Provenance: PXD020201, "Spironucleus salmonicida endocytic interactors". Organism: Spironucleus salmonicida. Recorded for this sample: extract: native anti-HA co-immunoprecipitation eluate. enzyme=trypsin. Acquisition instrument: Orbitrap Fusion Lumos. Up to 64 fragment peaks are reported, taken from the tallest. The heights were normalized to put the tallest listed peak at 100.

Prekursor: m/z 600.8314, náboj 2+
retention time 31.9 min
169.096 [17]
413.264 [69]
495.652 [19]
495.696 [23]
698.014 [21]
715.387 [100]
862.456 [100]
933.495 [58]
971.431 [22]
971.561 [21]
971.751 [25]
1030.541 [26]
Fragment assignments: y7 = 715.387 | y8 = 862.456 | y9 = 933.495 | y10 = 1030.541 | int PA = 169.096
Shortlist:
1. GLPAFGPMAAIR [fairly confident]
Monoisotopic mass: 1199.6485 Da | Precursor error: -0.2 ppm | Bond coverage: 4 of 11 | Protein's organism: Spironucleus salmonicida | Observed mass: 1199.648 Da | Stretches of unproven order: G1-L2, G6-R12